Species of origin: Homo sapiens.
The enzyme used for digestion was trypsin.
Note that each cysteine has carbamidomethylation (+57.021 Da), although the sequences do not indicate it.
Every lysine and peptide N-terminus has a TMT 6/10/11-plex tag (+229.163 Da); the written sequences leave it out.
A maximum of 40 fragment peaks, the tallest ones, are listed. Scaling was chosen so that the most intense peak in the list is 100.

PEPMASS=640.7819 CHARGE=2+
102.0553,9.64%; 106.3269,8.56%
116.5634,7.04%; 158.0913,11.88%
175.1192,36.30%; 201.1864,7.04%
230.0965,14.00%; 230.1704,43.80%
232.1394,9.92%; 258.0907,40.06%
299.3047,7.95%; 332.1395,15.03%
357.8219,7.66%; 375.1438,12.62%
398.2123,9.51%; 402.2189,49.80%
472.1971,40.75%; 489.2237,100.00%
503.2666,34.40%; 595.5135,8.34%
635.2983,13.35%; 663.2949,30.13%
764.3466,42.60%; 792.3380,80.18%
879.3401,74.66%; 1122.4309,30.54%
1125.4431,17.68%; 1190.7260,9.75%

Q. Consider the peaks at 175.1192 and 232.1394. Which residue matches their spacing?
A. The gap equals 57.0202 and corresponds to glycine (G), which has a residue mass of 57.0215.

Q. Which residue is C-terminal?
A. Arginine [R].

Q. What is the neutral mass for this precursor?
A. (m/z − 1.00728) × 2 = 1279.549 Da.

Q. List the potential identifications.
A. GDTCEPCGR
Confidence: 99%

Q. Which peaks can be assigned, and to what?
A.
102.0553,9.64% [immonium E]; 106.3269,8.56% [?]
116.5634,7.04% [?]; 158.0913,11.88% [y1-NH3]
175.1192,36.30% [y1]; 201.1864,7.04% [?]
230.0965,14.00% [int. PC-CO]; 230.1704,43.80% [whole tag]
232.1394,9.92% [y2]; 258.0907,40.06% [int. PC]
299.3047,7.95% [?]; 332.1395,15.03% [?]
357.8219,7.66% [?]; 375.1438,12.62% [y3-NH3]
398.2123,9.51% [?]; 402.2189,49.80% [b2]
472.1971,40.75% [y4-NH3]; 489.2237,100.00% [y4]
503.2666,34.40% [b3]; 595.5135,8.34% [?]
635.2983,13.35% [a4]; 663.2949,30.13% [b4]
764.3466,42.60% [a5]; 792.3380,80.18% [b5]
879.3401,74.66% [y7]; 1122.4309,30.54% [?]
1125.4431,17.68% [?]; 1190.7260,9.75% [?]